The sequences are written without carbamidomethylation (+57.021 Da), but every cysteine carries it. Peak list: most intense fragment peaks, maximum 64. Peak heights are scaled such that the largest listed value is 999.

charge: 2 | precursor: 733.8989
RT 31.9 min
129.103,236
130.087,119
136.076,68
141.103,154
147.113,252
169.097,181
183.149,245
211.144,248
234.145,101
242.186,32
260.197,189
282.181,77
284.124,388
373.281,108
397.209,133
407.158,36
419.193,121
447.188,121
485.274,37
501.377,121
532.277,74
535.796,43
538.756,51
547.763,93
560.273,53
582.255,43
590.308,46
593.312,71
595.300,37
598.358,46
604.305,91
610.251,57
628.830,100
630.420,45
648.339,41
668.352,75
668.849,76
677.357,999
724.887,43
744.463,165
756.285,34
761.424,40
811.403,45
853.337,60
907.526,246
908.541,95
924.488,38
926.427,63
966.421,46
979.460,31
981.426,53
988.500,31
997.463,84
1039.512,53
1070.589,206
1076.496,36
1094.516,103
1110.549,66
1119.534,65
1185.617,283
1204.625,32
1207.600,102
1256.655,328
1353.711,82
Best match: LPADYYNEKLLK
Estimated confidence: 0.99
Monoisotopic mass: 1465.7817 Da
Precursor mass error: +1.1 ppm
Fragment matches:
y1+ 147.113
y2+ 260.197
y3+ 373.281
y4+ 501.377
y5+ 630.420
y6+ 744.463
y7+ 907.526
y8+ 1070.589
y8++ 535.796
y9+ 1185.617
y9++ 593.312
y10+ 1256.655
y10++ 628.830
y11+ 1353.711
y11++ 677.357
b2+ 211.144
b3+ 282.181
b4+ 397.209
b5+ 560.273
b8+ 966.421
b9+ 1094.516
b9++ 547.763
b10+ 1207.600
b10++ 604.305
y1-H2O+ 129.103
y1-NH3+ 130.087
y2-H2O+ 242.186
y11-H2O++ 668.352
y11-NH3++ 668.849
b9-H2O++ 538.756
b10-H2O++ 595.300
a2+ 183.149
a5+ 532.277
precursor-H2O++ 724.887
int PA-CO 141.103
int PA 169.097
int PAD 284.124
int YNE 407.158
int PADY 447.188
int NEKL 485.274
int PADYY 610.251
immonium Y 136.076

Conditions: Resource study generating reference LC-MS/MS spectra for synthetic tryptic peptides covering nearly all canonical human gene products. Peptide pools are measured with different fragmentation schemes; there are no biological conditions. The sample: run type: standard. Fragmentation = HCD. The peptides are synthetic standards.